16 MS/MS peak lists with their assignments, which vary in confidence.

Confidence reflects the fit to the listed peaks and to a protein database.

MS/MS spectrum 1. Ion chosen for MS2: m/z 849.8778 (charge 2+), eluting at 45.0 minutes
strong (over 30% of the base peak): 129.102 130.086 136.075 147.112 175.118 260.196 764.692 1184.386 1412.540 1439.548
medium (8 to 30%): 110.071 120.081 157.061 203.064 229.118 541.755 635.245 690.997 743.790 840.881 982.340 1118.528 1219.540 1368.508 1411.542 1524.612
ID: SDGGYTYDTSDLAAIK, carrying a sodium ion in place of a proton (+21.982 Da) at an undetermined site
How sure: low
Assignments: y1 +K 147.112 | y2 +I 260.196 | y10 1118.528 | b2 +SD 203.064 | b9 982.340 | b11 +SD 1184.386 | b13 +LA 1368.508 | b14 +A 1439.548 | y1-H2O 129.102 | y1-NH3 130.086 | parent-H2O++ 840.881 | int. DL 229.118 | Y immonium 136.075

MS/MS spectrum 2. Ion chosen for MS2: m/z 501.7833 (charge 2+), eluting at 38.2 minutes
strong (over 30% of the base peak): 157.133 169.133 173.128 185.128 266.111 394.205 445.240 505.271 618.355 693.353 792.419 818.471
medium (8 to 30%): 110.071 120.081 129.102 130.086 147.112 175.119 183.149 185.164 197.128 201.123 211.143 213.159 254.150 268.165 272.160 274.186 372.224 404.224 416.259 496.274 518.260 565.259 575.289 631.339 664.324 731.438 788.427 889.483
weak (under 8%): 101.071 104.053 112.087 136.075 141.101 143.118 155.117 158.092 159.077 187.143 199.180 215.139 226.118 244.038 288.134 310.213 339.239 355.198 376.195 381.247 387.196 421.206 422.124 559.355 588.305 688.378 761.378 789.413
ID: LPVALDPGAK and a sodium ion in place of a proton (+21.982 Da), position not fixed by the fragments
How sure: high
Source protein: Dolichyl-diphosphooligosaccharide--protein glycosyltransferase subunit 1 (RPN1, P04843)
Assignments: y1 +K 147.112 | y4 +PGA 372.224 | y7 +ALD(na) 693.353 | y8 +V 792.419 | y9 +P 889.483 | y9++ 445.240 | b2 +LP 211.143 | b3 +V 310.213 | b4 +A 381.247 | b6 +LD(na) 631.339 | y1-H2O 129.102 | y1-NH3 130.086 | y2-NH3 201.123 | y4-NH3 355.198 | a2 183.149 | int. PGA 226.118 | int. PVA 268.165 | int. VALD(na) 421.206 | int. PVALD(na) 518.260

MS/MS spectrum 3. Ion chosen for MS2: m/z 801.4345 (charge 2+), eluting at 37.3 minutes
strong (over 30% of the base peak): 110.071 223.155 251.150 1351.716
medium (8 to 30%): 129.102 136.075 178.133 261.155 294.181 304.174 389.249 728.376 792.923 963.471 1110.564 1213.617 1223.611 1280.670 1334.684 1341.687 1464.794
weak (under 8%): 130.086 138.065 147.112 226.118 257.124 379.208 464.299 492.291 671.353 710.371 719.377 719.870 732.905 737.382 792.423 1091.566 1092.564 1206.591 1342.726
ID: HLAGLGLTEAIDKNK with a sodium ion in place of a proton (+21.982 Da) (unlocalised)
How sure: high
Source protein: Serpin H1 (SERPINH1, P50454)
Assignments: y1 +K 147.112 | y2 +N 261.155 | y3 +K 389.249 | y6 +AID(na) 710.371 | y10 1110.564 | y12 +GL 1280.670 | y13 +A 1351.716 | y14 +L 1464.794 | y14++ 732.905 | b2 +HL 251.150 | b4 +AG 379.208 | b5 +L 492.291 | b12 1213.617 | b13 +K 1341.687 | b13++ 671.353 | b14++ +N 728.376 | y1-H2O 129.102 | y1-NH3 130.086 | y10-H2O 1092.564 | y13-NH3 1334.684 | b3-H2O 304.174 | b14-H2O++ 719.377 | b14-NH3++ 719.870 | a2 223.155 | a5 464.299 | parent-H2O++ 792.423 | parent-NH3++ 792.923 | H immonium 110.071

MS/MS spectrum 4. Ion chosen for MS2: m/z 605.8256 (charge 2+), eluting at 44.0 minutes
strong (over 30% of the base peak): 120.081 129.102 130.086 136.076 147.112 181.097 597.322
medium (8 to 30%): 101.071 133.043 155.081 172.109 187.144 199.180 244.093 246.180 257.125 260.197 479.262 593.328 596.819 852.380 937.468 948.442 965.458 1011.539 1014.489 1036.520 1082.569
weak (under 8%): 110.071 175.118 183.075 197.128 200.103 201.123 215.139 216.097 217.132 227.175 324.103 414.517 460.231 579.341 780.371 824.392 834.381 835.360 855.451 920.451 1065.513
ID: QAGVFEPTIVK with a sodium ion in place of a proton (+21.982 Da) (unlocalised)
How sure: high
Source protein: T-complex protein 1 subunit alpha (TCP1, P17987)
Assignments: y1 +K 147.112 | y2 +V 246.180 | y7 855.451 | y9 +GV 1011.539 | y10 +A 1082.569 | b2 +QA 200.103 | b3 +G 257.125 | b8 852.380 | b9 +I 965.458 | y1-H2O 129.102 | y1-NH3 130.086 | b2-NH3 183.075 | b8-H2O 834.381 | b8-NH3 835.360 | b9-NH3 948.442 | a1 101.071 | a2 172.109 | a9 937.468 | parent-H2O++ 596.819 | parent-NH3++ 597.322 | int. TI-CO 187.144 | int. TI-H2O 197.128 | int. TI 215.139 | F immonium 120.081

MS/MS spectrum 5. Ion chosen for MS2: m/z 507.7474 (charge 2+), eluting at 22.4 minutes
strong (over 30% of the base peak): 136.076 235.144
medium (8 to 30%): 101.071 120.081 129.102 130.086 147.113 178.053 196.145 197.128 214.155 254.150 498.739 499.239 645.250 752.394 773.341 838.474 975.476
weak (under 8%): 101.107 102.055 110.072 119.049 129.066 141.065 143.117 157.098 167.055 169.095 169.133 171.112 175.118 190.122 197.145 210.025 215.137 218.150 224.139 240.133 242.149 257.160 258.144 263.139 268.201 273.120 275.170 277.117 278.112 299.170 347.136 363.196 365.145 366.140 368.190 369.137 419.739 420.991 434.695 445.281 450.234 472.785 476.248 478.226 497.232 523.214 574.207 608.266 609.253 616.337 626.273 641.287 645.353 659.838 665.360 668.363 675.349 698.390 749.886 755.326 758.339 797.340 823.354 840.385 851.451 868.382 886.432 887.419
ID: QLFEEQAK with a sodium ion in place of a proton (+21.982 Da); the site is not settled
How sure: high
Source protein: Lysine--tRNA ligase (KARS1, Q15046)
Assignments: y1 +K 147.113 | y2 +A 218.150 | y4 +E(na)Q 497.232 | y5 +E 626.273 | y6 +F 773.341 | y7 +L 886.432 | b2 +QL 242.149 | b6 797.340 | b7 +A 868.382 | y1-H2O 129.102 | y1-NH3 130.086 | y5-H2O 608.266 | y5-NH3 609.253 | y6-H2O 755.326 | b2-H2O 224.139 | a1 101.071 | a2 214.155 | a7 840.385 | parent-H2O++ 498.739 | parent-NH3++ 499.239 | K immonium 101.107 | E immonium 102.055 | F immonium 120.081

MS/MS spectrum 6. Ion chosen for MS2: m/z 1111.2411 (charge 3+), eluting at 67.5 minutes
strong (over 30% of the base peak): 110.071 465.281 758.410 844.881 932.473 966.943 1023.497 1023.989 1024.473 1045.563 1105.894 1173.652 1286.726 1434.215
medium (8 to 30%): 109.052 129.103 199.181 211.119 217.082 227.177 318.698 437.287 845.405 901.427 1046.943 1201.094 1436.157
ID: IITHPNFNGNTLDNDIMLIKLSSPATLNSR and a sodium ion in place of a proton (+21.982 Da), position not fixed by the fragments
How sure: low
Assignments: y7 758.410 | y9 +SS 932.473 | y10 +L 1045.563 | y11 +K 1173.652 | y12 +I 1286.726 | y26++ 1434.215 | b2 +II 227.177 | b4 +TH 465.281 | b15++ 844.881 | b16++ +I 901.427 | b17++ +M 966.943 | b18++ +L 1023.497 | a2 199.181 | a4 437.287 | H immonium 110.071

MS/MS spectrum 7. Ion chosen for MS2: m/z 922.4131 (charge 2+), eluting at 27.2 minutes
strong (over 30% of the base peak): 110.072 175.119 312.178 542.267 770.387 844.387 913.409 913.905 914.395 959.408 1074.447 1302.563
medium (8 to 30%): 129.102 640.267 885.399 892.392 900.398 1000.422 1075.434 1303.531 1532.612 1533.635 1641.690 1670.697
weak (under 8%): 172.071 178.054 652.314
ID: NGLHSVVDDDLDTEHR + a sodium ion in place of a proton (+21.982 Da) (site open)
How sure: low
Assignments: y1 +R 175.119 | y2 +H 312.178 | y4 +TE 542.267 | y6 +LD 770.387 | y7 +D 885.399 | y8 +D 1000.422 | b2 +NG 172.071 | b8 844.387 | b9 +D 959.408 | b10 +D 1074.447 | b12 +LD 1302.563 | y5-NH3 640.267 | parent-H2O++ 913.409 | parent-NH3++ 913.905 | H immonium 110.072

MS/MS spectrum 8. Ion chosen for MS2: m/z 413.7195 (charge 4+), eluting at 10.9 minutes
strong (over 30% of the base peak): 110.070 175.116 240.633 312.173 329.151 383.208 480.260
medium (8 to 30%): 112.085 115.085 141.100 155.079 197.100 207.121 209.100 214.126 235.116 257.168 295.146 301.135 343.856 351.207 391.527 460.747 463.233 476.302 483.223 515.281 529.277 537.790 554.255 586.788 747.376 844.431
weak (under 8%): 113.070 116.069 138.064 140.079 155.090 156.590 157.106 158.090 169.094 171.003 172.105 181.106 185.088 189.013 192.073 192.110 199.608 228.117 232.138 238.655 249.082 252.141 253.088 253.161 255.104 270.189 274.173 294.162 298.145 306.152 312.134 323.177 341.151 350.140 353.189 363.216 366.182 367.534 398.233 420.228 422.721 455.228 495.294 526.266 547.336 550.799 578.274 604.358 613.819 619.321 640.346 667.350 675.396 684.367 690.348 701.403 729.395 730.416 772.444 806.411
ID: GRDPGALRPHDPAHR
How sure: very high
Source protein: Extracellular serine/threonine protein kinase FAM20C (FAM20C, Q8IXL6)
Assignments: y1 +R 175.116 | y2 +H 312.173 | y2++ 156.590 | y3 +A 383.208 | y3++ 192.110 | y4 +P 480.260 | y4++ 240.633 | y5++ +D 298.145 | y11++ 613.819 | b2 +GR 214.126 | b3 +D 329.151 | b5 +PG 483.223 | b6 +A 554.255 | b9++ +LRP 460.747 | b10++ +H 529.277 | b10+++ 353.189 | b11++ +D 586.788 | b11+++ 391.527 | y1-H2O 157.106 | y1-NH3 158.090 | y2-H2O 294.162 | y2-NH3 295.146 | y3-NH3 366.182 | y4-NH3 463.233 | b2-NH3 197.100 | b8-NH3 806.411 | b11-NH3++ 578.274 | a5 455.228 | a6 526.266 | int. PA-CO 141.100 | int. PG 155.079 | int. PA 169.094 | int. AH-CO 181.106 | int. PH-CO 207.121 | int. AH 209.100 | int. PH 235.116 | int. HD 253.088 | int. LR 270.189 | int. PAH 306.152 | int. PHD 350.140 | int. PGALR 495.294 | H immonium 110.070 | R-NH3 immonium 112.085

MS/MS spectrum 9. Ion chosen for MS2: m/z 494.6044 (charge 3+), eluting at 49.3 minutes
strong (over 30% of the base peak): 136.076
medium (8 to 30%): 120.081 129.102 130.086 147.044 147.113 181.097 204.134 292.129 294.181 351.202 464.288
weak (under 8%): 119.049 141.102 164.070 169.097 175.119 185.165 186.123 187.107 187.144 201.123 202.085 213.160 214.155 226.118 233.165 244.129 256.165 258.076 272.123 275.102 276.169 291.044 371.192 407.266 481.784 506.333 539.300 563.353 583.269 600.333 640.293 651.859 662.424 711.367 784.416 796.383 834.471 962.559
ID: YQLDKD(cam)GVVLFK
How sure: moderate
Assignments: y1 +K 147.113 | y2 +F 294.181 | y3 +L 407.266 | y3++ 204.134 | y4 +V 506.333 | y6 +GV 662.424 | y7 +D(cam) 834.471 | y8 +K 962.559 | y8++ 481.784 | y9++ +D 539.300 | b2 +YQ 292.129 | y1-H2O 129.102 | y1-NH3 130.086 | y2-H2O 276.169 | b2-NH3 275.102 | int. VL-CO 185.165 | int. VL 213.160 | int. DK 244.129 | int. GVV 256.165 | F immonium 120.081 | Y immonium 136.076

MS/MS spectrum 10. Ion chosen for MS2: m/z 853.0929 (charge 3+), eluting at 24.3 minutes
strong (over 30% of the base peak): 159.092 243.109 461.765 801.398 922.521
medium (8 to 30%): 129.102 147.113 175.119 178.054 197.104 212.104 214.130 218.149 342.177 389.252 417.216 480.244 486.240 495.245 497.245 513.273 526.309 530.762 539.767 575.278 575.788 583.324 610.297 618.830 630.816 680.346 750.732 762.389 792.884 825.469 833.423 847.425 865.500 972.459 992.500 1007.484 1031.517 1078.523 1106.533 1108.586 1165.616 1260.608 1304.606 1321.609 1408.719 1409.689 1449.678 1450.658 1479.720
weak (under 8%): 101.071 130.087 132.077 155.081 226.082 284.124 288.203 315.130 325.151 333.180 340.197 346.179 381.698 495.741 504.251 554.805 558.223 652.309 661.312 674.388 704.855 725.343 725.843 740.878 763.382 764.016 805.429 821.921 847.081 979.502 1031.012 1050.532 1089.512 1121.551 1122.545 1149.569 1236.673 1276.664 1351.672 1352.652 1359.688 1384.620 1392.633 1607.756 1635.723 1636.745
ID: GRPGEPPAASSAAGDAGWPNK(cam)HTLR
How sure: low
Not ruled out: GRPGEPPAASSAAGDAGWPNKH(cam)TLR (very low)
Same sequence; the site is what is uncertain.
Assignments for the first candidate: y1 +R 175.119 | y2 +L 288.203 | y3 +T 389.252 | y4 +H 526.309 | y6 +NK(cam) 825.469 | y7 +P 922.521 | y7++ 461.765 | y8 +W 1108.586 | y8++ 554.805 | y9 +G 1165.616 | y9++ 583.324 | y10 +A 1236.673 | y10++ 618.830 | y11 +D 1351.672 | y12 +G 1408.719 | y12++ 704.855 | y13 +A 1479.720 | y20++ 1031.012 | b2 +GR 214.130 | b5 +PGE 497.245 | b7++ +PP 346.179 | b8 +A 762.389 | b8++ 381.698 | b9 +A 833.423 | b9++ 417.216 | b11 +SS 1007.484 | b11++ 504.251 | b12 +A 1078.523 | b12++ 539.767 | b13 +A 1149.569 | b13++ 575.278 | b15 +GD 1321.609 | b15++ 661.312 | b16 +A 1392.633 | b17 +G 1449.678 | b17++ 725.343 | b18 +W 1635.723 | b2-NH3 197.104 | b11-H2O++ 495.245 | b11-NH3++ 495.741 | b12-H2O++ 530.762 | b15-NH3 1304.606 | b15-H2O++ 652.309 | a9 805.429 | a12 1050.532 | a18 1607.756 | parent-H2O+++ 847.081 | parent-NH3+++ 847.425 | int. PG 155.081 | int. PN 212.104 | int. PGE 284.124 | int. AAGD 315.130 | W immonium 159.092 | b17++ isotope 725.843 | y20++ isotope 1031.517

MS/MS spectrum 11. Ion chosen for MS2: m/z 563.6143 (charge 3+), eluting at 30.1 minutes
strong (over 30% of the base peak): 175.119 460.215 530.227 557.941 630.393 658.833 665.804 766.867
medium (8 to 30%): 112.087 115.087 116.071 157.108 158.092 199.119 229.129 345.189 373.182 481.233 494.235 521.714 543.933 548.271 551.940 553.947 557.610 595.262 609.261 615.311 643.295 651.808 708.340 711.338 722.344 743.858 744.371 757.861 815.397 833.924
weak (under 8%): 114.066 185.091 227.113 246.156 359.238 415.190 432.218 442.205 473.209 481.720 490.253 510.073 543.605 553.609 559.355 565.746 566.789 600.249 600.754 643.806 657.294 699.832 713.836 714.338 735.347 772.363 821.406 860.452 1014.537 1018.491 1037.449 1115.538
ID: RSESPPGPGGDASLLAR, carrying a sodium ion in place of a proton (+21.982 Da) at an undetermined site
How sure: high
Source protein: Extracellular serine/threonine protein kinase FAM20C (FAM20C, Q8IXL6)
Assignments: y1 +R 175.119 | y2 +A 246.156 | y3 +L 359.238 | y5 +SL 559.355 | y6 +A 630.393 | y12++ 566.789 | y13++ +P 615.311 | y14++ +S 658.833 | y16++ +SE 766.867 | b3 +RSE 373.182 | b4 +S 460.215 | b7 +PPG 711.338 | b11++ 530.227 | b12++ +A 565.746 | b13++ +S 609.261 | b14++ +L 665.804 | b15++ +L 722.344 | b16++ +A 757.861 | y1-H2O 157.108 | y1-NH3 158.092 | y2-NH3 229.129 | y9-H2O++ 432.218 | y11-NH3 1018.491 | y12-NH3 1115.538 | b2-NH3 227.113 | b4-H2O 442.205 | b11-NH3++ 521.714 | b13-NH3++ 600.754 | b14-NH3++ 657.294 | b15-NH3++ 713.836 | a3 345.189 | parent-H2O+++ 557.610 | parent-NH3+++ 557.941 | int. SP 185.091 | R-NH3 immonium 112.087 | b15-NH3++ isotope 714.338

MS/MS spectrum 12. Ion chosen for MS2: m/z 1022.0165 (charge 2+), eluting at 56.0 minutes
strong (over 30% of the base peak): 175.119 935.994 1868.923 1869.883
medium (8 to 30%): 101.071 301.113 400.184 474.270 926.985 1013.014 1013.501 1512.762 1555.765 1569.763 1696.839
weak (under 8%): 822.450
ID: GDQVAPVLYQPHLEALDR, carrying a sodium ion in place of a proton (+21.982 Da) at an undetermined site
How sure: low
Assignments: y1 +R 175.119 | y4 +ALD 474.270 | y16++ 935.994 | b3 +GDQ 301.113 | b4 +V 400.184 | b14 1569.763 | b17 +ALD 1868.923 | y13-NH3 1555.765 | y16-H2O++ 926.985 | parent-H2O++ 1013.014 | parent-NH3++ 1013.501 | Q immonium 101.071

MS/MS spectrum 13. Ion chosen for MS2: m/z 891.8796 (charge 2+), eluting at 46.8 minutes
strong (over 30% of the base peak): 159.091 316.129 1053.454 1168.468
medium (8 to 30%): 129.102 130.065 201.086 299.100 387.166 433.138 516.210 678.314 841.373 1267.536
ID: AEWEVDPDYC(cam)E(me)EVK
How sure: low
Not ruled out: AEWEVDPDYC(cam)EE(me)VK (low)
Same sequence; the site is what is uncertain.
Source protein: Extracellular serine/threonine protein kinase FAM20C (FAM20C, Q8IXL6)
Assignments for the first candidate: y5 678.314 | y6 +Y 841.373 | y8 +PD 1053.454 | y9 +D 1168.468 | y10 +V 1267.536 | b2 +AE 201.086 | b3 +W 387.166 | b4 +E 516.210 | y1-H2O 129.102 | int. EW 316.129 | int. C(cam)E(me)E 433.138 | W immonium 159.091

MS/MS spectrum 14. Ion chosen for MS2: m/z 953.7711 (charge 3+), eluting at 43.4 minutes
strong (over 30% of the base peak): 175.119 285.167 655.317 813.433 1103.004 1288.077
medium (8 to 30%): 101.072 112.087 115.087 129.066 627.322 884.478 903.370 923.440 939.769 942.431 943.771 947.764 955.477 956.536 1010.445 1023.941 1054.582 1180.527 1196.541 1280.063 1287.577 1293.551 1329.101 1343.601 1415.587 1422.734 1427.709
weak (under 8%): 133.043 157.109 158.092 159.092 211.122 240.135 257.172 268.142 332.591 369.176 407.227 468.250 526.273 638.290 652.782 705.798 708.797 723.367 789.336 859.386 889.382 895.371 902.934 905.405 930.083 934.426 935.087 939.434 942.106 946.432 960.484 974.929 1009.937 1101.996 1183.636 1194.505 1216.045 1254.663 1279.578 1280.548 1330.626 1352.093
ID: no peptide assigned

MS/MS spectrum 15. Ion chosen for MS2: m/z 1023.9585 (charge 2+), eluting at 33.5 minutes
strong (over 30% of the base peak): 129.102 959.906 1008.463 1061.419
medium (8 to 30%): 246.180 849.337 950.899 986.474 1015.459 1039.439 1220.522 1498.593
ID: KKAEWEVDPDYC(cam)EEVK + a sodium ion in place of a proton (+21.982 Da) (site open)
How sure: low
Assignments: y2 +VK 246.180 | y6 849.337 | y8 +PD 1061.419 | y15++ 959.906 | b15++ 950.899 | y1-H2O 129.102

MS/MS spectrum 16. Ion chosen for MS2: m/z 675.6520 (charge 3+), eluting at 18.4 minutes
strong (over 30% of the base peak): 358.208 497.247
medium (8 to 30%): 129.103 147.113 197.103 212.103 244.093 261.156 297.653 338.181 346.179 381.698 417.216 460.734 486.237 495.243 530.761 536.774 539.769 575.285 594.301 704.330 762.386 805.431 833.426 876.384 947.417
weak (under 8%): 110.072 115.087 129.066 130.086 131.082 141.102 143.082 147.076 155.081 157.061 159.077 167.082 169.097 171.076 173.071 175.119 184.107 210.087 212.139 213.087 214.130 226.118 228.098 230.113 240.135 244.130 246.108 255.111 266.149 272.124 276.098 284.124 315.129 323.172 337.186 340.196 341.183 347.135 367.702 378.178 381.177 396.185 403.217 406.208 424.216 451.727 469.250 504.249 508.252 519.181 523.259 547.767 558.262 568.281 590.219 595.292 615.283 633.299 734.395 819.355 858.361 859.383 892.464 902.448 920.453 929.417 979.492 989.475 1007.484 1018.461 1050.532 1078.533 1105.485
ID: GRPGEPPAASSAAGDAGW(diox)PNK
How sure: high
Source protein: Extracellular serine/threonine protein kinase FAM20C (FAM20C, Q8IXL6)
Assignments: y1 +K 147.113 | y2 +N 261.156 | y2++ 131.082 | y3 +P 358.208 | y5 +GW(diox) 633.299 | y6 +A 704.330 | y7 +D 819.355 | y8 +G 876.384 | y9 +A 947.417 | y10 +A 1018.461 | y11 +S 1105.485 | b2 +GR 214.130 | b5 +PGE 497.247 | b6 +P 594.301 | b6++ 297.653 | b7++ +P 346.179 | b8 +A 762.386 | b8++ 381.698 | b9 +A 833.426 | b9++ 417.216 | b10 +S 920.453 | b10++ 460.734 | b11 +S 1007.484 | b11++ 504.249 | b12 +A 1078.533 | b12++ 539.769 | b13++ +A 575.285 | y1-H2O 129.103 | y1-NH3 130.086 | y2-NH3 244.130 | y3-H2O 340.196 | y3-NH3 341.183 | y9-H2O 929.417 | b2-NH3 197.103 | b10-H2O 902.448 | b10-H2O++ 451.727 | b11-H2O 989.475 | b11-H2O++ 495.243 | b12-H2O++ 530.761 | a5 469.250 | a8 734.395 | a9 805.431 | a10 892.464 | a11 979.492 | a12 1050.532 | int. AA-CO 115.087 | int. AG 129.066 | int. PA-CO 141.102 | int. AA 143.082 | int. PG 155.081 | int. AS 159.077 | int. PA 169.097 | int. PN-CO 184.107 | int. PN 212.103 | int. ASS-H2O 228.098 | int. AAS 230.113 | int. PAA 240.135 | int. AGD 244.093 | int. ASS 246.108 | int. PPA 266.149 | int. GW(diox) 276.098 | int. PGE 284.124 | int. AAGD 315.129 | int. PPAA 337.186 | int. AGW(diox) 347.135 | int. PGEP 381.177 | int. PPAAS 424.216

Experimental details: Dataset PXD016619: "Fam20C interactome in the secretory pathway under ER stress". The sample analysed here came from Homo sapiens. Sample conditions: strain: HepG2; material: cells; genotype: FLAG-tagged Fam20C overexpression; extract: anti-FLAG immunoprecipitation, in-gel digest. Digestion protease: trypsin. For these measurements the instrument was Q Exactive and fragmentation was done by HCD.